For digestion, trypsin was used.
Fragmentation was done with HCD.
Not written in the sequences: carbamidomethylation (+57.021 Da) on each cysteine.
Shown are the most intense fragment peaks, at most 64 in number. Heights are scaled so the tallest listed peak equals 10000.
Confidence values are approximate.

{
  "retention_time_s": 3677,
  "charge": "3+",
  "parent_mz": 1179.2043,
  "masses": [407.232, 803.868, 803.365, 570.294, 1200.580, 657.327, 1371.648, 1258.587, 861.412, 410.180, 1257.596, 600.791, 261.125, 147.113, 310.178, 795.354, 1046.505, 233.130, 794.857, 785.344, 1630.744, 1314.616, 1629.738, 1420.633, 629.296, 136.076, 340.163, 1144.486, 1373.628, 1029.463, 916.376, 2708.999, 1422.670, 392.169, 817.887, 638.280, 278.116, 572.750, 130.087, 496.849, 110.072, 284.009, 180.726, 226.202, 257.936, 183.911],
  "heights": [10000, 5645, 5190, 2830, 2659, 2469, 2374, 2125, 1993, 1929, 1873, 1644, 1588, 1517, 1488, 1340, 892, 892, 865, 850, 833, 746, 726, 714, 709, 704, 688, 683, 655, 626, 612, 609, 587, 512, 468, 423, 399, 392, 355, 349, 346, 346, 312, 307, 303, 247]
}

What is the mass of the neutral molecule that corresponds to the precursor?
3534.591 Da, where the mass equals 3 times (m/z − 1.00728).

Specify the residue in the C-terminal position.
Lysine, i.e. K.

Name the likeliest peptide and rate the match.
1) HNSAPMFMLDLYNAMAVEEGGGPGGQGFSYPYK (0.99)

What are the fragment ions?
[(110.072, "H immonium"), (130.087, "y1-NH3"), (136.076, "Y immonium"), (147.113, "y1"), (233.130, "int. YP-CO"), (261.125, "int. YP"), (278.116, "int. YN"), (310.178, "y2"), (340.163, "int. PGGQ"), (392.169, "b4-H2O"), (407.232, "y3"), (410.180, "b4"), (570.294, "y4"), (572.750, "b10²⁺"), (600.791, "y11²⁺"), (629.296, "b11²⁺"), (638.280, "b6"), (657.327, "y5"), (785.344, "b7"), (794.857, "b14-NH3²⁺"), (795.354, "b14-NH3²⁺ 13C"), (803.365, "b14²⁺"), (803.868, "b14²⁺ 13C"), (861.412, "y7"), (916.376, "b8"), (1029.463, "b9"), (1046.505, "y9"), (1144.486, "b10"), (1200.580, "y11"), (1257.596, "b11"), (1314.616, "y13"), (1371.648, "y14"), (1420.633, "b12"), (1629.738, "y16"), (1630.744, "y16 13C")]